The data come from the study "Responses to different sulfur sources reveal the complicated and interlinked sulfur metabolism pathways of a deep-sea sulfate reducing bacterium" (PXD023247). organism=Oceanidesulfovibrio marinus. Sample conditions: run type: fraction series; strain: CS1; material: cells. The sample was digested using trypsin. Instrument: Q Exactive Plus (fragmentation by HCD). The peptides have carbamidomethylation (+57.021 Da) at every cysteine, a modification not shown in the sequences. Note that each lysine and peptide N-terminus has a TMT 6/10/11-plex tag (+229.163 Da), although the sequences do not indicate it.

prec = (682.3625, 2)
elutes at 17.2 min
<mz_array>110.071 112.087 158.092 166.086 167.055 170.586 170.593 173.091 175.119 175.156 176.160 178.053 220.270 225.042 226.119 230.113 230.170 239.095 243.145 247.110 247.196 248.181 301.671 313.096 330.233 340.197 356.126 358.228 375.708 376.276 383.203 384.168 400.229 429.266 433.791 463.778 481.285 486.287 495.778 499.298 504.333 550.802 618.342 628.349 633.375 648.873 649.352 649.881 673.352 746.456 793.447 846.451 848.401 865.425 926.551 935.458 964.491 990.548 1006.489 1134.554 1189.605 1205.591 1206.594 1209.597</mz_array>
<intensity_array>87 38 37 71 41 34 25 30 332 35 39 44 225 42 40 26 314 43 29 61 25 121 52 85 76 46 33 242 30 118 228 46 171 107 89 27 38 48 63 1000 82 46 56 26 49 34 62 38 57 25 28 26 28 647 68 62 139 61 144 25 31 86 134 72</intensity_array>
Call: QAGYTDVPGAR
Assignment confidence: 0.99
Other possibilities: none in contention
PTMs: only the fixed ones
Chemical formula: C56[13C]4H95N16[15N]O19
Monoisotopic mass: 1362.7095 Da
Precursor error: +0.7 ppm
Protein match: Glycine--tRNA ligase beta subunit (glyS, A0A6M4X901)
Observed mass: 1362.710 Da
Termini: one end was not made by the enzyme
Order not fixed by the main ion series: T5-D6, P8-A10
Fragment assignments:
112.09: R-17 immonium
158.09: y1-17
175.12: y1
226.12: int(PGA)
230.17: intact tag
330.23: a1
358.23: b1
383.20: y4-17
400.23: y4
429.27: b2
486.29: b3
499.30: y5
649.35: b4
673.35: p-18(2+)
848.40: b6-17
865.43: b6
935.46: y9
964.49: b7
1006.49: y10
1189.61: b10